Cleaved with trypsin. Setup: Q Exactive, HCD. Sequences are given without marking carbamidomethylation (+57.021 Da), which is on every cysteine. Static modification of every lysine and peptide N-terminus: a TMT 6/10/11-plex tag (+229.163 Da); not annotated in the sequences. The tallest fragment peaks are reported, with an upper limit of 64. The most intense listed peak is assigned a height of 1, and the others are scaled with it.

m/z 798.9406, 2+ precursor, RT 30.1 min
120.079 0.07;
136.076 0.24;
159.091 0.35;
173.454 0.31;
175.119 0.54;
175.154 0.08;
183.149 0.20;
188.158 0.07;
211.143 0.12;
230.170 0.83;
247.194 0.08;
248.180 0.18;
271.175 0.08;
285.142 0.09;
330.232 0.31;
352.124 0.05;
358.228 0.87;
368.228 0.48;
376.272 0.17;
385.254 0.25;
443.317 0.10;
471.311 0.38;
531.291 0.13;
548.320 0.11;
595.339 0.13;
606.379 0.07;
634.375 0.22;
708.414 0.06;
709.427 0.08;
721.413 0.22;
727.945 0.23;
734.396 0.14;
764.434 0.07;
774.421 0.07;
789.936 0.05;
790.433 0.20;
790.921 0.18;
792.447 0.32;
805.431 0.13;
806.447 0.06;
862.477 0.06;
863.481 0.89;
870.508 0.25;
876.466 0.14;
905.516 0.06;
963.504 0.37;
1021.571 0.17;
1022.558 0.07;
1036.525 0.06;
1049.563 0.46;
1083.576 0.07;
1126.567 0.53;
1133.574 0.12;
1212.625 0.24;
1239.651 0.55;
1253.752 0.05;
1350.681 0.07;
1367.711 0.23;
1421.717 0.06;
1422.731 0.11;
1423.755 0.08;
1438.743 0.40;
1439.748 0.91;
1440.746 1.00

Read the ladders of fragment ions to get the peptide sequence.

Taking the precursor at m/z 798.9406 with its charge of 2+, we get a neutral mass of 1595.867 Da.

For the y series, read from the C-terminus and start from water plus a proton (19.018):
y1 175.119: +156.101 = R
y3 385.254: +210.135 = possibly L/I + P (order not shown)
y4 548.320: +163.066 = Y
y5 734.396: +186.076 = W
y6 805.431: +71.035 = A
y7 876.466: +71.035 = A
y8 963.504: +87.038 = S
y9 1126.567: +163.063 = Y
y10 1239.651: +113.084 = L/I
MH+ minus the last y ion: 357.22 = Q with the terminal +229.16

Reading the b ions from the N-terminus, with a proton (1.007) as the start:
b1 358.228: +357.221 = Q with the terminal +229.16
b2 471.311: +113.083 = L/I
b3 634.375: +163.064 = Y
b4 721.413: +87.038 = S
b5 792.447: +71.034 = A
b6 863.481: +71.034 = A
b7 1049.563: +186.082 = W
b8 1212.625: +163.062 = Y
Step from the last b ion to MH+ less water: 366.24 = an unassigned stretch

What the steps support is QLYSAAWY(210.135 Da)R; they leave the rest open. Read L as L or I.

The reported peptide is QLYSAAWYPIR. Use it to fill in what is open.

PI accounts for the 210.135 gap (calc. 210.137).
The peptide's calculated mass is 1595.866 Da.

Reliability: near certain
Matched peaks:
863.481	b6
358.228	b1
230.170	whole tag
1239.651	y10
175.119	y1
1126.567	y9
368.228	y3-NH3
1049.563	b7
471.311	b2
963.504	y8
159.091	imm. W
792.447	b5
330.232	a1
385.254	y3
136.076	imm. Y
1212.625	b8
721.413	b4
634.375	b3
790.433	precursor-NH3++
183.149	internal PI-CO
1021.571	a7
876.466	y7
734.396	y5
805.431	y6
531.291	y4-NH3
211.143	internal PI
548.320	y4
443.317	a2
271.175	y2-NH3
606.379	a3
789.936	precursor-H2O++